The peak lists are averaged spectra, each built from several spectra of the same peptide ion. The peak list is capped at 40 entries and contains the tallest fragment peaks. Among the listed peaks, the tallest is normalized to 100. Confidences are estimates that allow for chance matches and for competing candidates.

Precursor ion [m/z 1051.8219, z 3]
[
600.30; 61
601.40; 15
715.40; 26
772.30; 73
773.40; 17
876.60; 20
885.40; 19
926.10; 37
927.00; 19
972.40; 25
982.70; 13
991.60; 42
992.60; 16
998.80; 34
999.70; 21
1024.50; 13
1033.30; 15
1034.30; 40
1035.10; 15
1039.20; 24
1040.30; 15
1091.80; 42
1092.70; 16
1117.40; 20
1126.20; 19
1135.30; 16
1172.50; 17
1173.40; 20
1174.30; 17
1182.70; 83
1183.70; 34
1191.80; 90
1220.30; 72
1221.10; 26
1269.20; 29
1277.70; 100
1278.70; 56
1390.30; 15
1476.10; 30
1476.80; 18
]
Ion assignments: 600.30 y6; 715.40 y7 +D; 772.30 y8 +G; 885.40 y9 +L; 972.40 y10 +S; 1172.50 y12 +IS; 1173.40 y23++; 998.80 y29+++; 876.60 b16++; 926.10 b17++ +V; 991.60 b18++ +M; 1091.80 b20++ +IS; 1135.30 b21++ +S; 1191.80 b22++ +L; 1220.30 b23++ +G; 1277.70 b24++ +D; 1390.30 b26++ +PQ; 1476.10 b28++ +GN; 1117.40 b10-NH3; 1126.20 b21-H2O++; 1182.70 b22-H2O++; 601.40 y6 M+1; 773.40 y8 M+1
Sequence: C(cam)NLGNLHTSHC(cam)LASGEVMISSLGDPQGNGK (prob. 0.90)
Modifications: carbamidomethylation on C1 and carbamidomethylation on C11
Formula: C128H209N41O46S3
Calculated mass: 3152.4438 Da
Matched intensity: 70%
Backbone bonds with an ion: 12 of 29
Protein: Methanethiol oxidase (Selenbp1, Q8VIF7)
Species: Rattus norvegicus

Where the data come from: Sample from Rattus norvegicus. Fragmented by CID. The fragment scans are low resolution (about ±0.5 m/z).